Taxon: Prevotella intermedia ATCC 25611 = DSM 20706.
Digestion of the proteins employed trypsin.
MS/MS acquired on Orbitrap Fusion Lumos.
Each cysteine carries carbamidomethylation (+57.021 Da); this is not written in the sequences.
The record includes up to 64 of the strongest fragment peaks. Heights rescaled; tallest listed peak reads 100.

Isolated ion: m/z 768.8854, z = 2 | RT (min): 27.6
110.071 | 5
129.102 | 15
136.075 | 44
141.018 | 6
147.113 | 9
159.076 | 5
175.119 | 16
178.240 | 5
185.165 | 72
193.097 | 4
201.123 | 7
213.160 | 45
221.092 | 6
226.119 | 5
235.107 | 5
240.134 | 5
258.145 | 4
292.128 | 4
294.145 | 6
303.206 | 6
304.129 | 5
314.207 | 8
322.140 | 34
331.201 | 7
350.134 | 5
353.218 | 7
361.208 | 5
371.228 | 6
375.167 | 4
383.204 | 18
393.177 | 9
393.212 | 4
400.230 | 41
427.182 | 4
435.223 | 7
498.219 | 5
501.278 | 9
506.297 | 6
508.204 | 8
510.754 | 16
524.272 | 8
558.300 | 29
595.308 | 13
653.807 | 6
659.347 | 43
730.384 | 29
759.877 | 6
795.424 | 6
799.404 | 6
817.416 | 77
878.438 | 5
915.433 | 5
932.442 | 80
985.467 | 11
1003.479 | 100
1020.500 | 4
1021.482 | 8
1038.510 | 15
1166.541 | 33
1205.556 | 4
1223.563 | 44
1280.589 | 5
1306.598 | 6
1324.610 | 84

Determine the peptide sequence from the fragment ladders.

With a charge of 2+, the precursor at m/z 768.8854 amounts to 1535.756 Da as a neutral molecule.

y-ion series, C-terminus onward, starting at 19.018 (water plus a proton):
y1 175.119: +156.101 = R
y3 400.230: +225.111 = a mass that would fit P + Q
y4 501.278: +101.048 = T
y5 558.300: +57.022 = G
y6 659.347: +101.047 = T
y7 730.384: +71.037 = A
y8 817.416: +87.032 = S
y9 932.442: +115.026 = D
y10 1003.479: +71.037 = A
y11 1166.541: +163.062 = Y
y12 1223.563: +57.022 = G
y13 1324.610: +101.047 = T
What remains between the final y ion and the whole peptide (MH+)? 212.15 = a mass that would fit L/I + V

Reading from the N-terminal end, the b series starts at a proton (1.007):
b2 213.160: +212.153 = a mass that would fit L/I + V
b3 314.207: +101.047 = T
b4 371.228: +57.021 = G

Sequence with mass gaps: {212.153}TGYADSATGT{225.111}R.

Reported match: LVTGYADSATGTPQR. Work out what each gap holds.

- LV: calculated 212.152, observed 212.153
- PQ: calculated 225.111, observed 225.111
Its calculated mass is 1535.758 Da, and the precursor gives 1535.756.

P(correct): 99%
Explained peaks: 136.075 is immonium Y | 159.076 is int TG | 175.119 is y1 | 185.165 is a2 | 193.097 is int GY-28 | 201.123 is int VT | 213.160 is b2 | 221.092 is int GY | 226.119 is int PQ | 235.107 is int YA | 240.134 is int VTG-18 | 258.145 is int VTG | 292.128 is int GYA | 304.129 is int TGY-18 | 314.207 is b3 | 322.140 is int TGY | 350.134 is int YAD | 353.218 is b4-18 | 371.228 is b4 | 383.204 is y3-17 | 393.177 is int TGYA | 400.230 is y3 | 501.278 is y4 | 558.300 is y5 | 653.807 is y13-18(2+) | 659.347 is y6 | 730.384 is y7 | 759.877 is precursor-18(2+) | 799.404 is y8-18 | 817.416 is y8 | 932.442 is y9 | 985.467 is y10-18 | 1003.479 is y10 | 1166.541 is y11 | 1205.556 is y12-18 | 1223.563 is y12 | 1306.598 is y13-18 | 1324.610 is y13